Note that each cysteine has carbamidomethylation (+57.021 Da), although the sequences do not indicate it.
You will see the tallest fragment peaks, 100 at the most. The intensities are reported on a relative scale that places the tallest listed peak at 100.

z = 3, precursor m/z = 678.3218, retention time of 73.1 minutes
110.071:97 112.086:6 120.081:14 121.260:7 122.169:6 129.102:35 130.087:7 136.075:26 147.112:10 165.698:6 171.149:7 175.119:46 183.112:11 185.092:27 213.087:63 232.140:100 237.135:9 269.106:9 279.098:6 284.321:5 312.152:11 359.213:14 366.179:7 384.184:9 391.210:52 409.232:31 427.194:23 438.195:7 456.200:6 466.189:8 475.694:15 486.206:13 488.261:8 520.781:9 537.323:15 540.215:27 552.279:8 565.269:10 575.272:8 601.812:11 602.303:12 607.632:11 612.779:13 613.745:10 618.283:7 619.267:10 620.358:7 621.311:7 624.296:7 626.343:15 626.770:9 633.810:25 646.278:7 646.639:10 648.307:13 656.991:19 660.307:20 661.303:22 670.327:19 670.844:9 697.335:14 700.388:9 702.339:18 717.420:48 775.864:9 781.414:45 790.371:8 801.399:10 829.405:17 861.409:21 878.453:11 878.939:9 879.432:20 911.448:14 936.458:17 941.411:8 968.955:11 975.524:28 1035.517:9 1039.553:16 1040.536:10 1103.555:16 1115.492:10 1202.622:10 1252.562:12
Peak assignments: H immonium 110.071; b2 213.087; y6^2+ 391.210; y1 175.119; y6 781.414; y3 409.232; a2 185.092; Y immonium 136.075; y11^2+ 633.810; b16^2+ 861.409; prec-64^3+ 656.991; y12^2+ 702.339; y10-64 1039.553; y10 1103.555; y4 537.323; F immonium 120.081; y6-64^2+ 359.213; b12 1252.562; y16^3+ 607.632; b3 312.152; y11-64^2+ 601.812; y11-64 1202.622; b11 1115.492; y13^2+ 775.864; b7^2+ 384.184; b12^2+ 626.770; y10^2+ 552.279; b5-17 466.189; y5-64 620.358; R-17 immonium 112.086; internal-GNFH 456.200
Candidates, best first: {"PDVGNFHYGAGHPM(+15.99)KPHR": "98%"}
Monoisotopic mass: 2031.9486 Da; Error: -2.5 ppm; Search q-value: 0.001; Taxon: Mus musculus; Observed mass: 2031.944 Da; Termini: one end was not made by the enzyme; Residues whose order the peaks leave open: P1-D2, G4-N5, G9-G11, P13-M14

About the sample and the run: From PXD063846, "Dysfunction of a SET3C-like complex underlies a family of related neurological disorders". The sample analysed here came from Mus musculus. Sample details: strain: Flp-In T-REx 293; material: cells; genotype: TBLR1 knockout; treatment: bait: wild-type TBLR1-mCherry. Digestion of the proteins employed trypsin. How were the ions fragmented? By HCD.